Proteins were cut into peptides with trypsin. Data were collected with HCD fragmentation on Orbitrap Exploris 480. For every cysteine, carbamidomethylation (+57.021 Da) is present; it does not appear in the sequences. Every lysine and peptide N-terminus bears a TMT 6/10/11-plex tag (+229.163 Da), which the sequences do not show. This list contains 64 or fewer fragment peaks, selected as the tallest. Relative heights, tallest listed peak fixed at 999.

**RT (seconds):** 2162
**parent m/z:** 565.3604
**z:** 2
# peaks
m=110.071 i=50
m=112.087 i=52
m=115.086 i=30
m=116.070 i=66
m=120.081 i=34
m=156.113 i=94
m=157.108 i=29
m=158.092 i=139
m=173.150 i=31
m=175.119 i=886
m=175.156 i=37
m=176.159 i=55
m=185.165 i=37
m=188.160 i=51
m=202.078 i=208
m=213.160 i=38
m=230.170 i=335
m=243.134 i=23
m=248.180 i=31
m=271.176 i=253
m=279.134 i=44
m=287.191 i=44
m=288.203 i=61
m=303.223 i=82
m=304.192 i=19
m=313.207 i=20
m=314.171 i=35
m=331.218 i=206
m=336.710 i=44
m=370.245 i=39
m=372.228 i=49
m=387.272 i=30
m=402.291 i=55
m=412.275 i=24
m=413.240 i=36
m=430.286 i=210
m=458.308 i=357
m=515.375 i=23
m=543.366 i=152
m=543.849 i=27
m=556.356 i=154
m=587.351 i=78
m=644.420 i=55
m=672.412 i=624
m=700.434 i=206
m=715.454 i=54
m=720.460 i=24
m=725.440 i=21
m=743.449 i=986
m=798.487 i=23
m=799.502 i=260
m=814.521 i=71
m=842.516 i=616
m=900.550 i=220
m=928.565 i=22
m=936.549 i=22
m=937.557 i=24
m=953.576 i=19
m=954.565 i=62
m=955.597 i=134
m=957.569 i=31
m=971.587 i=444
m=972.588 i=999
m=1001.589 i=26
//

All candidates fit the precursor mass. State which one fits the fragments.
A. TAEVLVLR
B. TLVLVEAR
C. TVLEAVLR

C, sequence TVLEAVLR.

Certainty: 0.99
Ions assigned: immonium R-NH3 112.087, y1-H2O 157.108, y1-NH3 158.092, y1 175.119, internal VL-CO 185.165, internal VL 213.160, tag ion 230.170, internal LE 243.134, y2-NH3 271.176, y2 288.203, a1 303.223, internal LEA 314.171, b1 331.218, y3-NH3 370.245, y3 387.272, a2 402.291, b2-H2O 412.275, internal VLEA 413.240, b2 430.286, y4 458.308, a3 515.375, b3 543.366, p-H2O²⁺ 556.356, y5 587.351, a4 644.420, b4 672.412, y6 700.434, a5 715.454, b5-H2O 725.440, b5 743.449, y7 799.502, a6 814.521, b6 842.516, b7 955.597